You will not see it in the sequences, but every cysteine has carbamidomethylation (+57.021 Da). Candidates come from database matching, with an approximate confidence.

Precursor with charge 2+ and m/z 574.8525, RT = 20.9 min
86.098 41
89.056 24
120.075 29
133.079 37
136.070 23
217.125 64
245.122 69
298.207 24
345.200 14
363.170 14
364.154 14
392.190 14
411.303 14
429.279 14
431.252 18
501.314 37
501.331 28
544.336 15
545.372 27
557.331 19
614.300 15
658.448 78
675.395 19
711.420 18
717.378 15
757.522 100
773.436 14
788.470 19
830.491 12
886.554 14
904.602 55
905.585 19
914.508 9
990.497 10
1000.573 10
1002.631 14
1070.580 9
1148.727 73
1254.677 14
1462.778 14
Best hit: FPFVIALLTK
Confidence: confident, 99%
PTMs: none
Mass error: -8.8 ppm
Cleavages seen: 8 of 9
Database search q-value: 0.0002
Measured neutral mass: 1147.690 Da
Order taken from the database: L8-T9
Fragment assignments:
86.098 → imm. L/I
245.122 → b2+
392.190 → b3+
411.303 → int. IALL
501.331 → y9++
545.372 → y5+
658.448 → y6+
675.395 → b6+
757.522 → y7+
788.470 → b7+
886.554 → y8-H2O+
904.602 → y8+
1002.631 → b9+
1148.727 → parent+

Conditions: Peptides were generated by digestion with trypsin.